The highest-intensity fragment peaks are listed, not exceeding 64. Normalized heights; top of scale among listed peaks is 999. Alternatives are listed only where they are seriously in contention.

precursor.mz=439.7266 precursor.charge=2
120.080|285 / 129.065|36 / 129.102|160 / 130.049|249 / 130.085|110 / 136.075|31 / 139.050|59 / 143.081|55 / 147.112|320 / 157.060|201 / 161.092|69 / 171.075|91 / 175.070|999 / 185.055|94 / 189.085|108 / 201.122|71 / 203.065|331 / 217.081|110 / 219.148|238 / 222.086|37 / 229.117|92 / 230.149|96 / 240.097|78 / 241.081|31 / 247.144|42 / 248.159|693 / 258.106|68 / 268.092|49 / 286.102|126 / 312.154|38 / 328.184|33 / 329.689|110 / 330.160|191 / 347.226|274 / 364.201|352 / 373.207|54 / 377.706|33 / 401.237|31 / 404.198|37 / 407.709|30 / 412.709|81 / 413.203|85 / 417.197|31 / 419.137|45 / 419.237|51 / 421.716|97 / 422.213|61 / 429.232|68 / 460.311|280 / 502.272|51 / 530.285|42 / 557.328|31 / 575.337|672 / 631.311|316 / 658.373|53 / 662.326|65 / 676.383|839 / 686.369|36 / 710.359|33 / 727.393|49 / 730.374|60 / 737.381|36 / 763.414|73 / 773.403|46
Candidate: DSTDLVTK
ID confidence: 99%
Other possibilities: n/a
PTMs: none
Chemical formula: C36H63N9O16
Calculated mass: 877.4393 Da
Source protein: T-complex protein 1 subunit alpha (cct-1, P41988)
Protein's organism: Caenorhabditis elegans
Neutral mass: 877.439 Da
Order not shown by the fragments: none
Fragment annotation: y1 at 147.112, y2 at 248.159, y3 at 347.226, y4 at 460.311, y5 at 575.337, y6 at 676.383, y7 at 763.414, b2 at 203.065, b4 at 419.137, y1-H2O at 129.102, y1-NH3 at 130.085, y2-H2O at 230.149, y5-H2O at 557.328, y6-H2O at 658.373, y6-H2O^2+ at 329.689, y7-H2O^2+ at 373.207, b2-H2O at 185.055, b3-H2O at 286.102, a2 at 175.070, int ST-CO at 161.092, int ST-H2O at 171.075, int ST at 189.085, int VT at 201.122, int TD at 217.081, int DL at 229.117, int DLV at 328.184, int STDL at 417.197, int TDLV at 429.232

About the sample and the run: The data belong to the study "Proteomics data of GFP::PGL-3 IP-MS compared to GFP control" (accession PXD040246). Sample: Caenorhabditis elegans. Conditions of this sample: material: embryos; treatment: heat stress (26 °C); extract: GFP-Trap immunoprecipitation. Digest: trypsin. Acquisition: HCD on Orbitrap Exploris 480.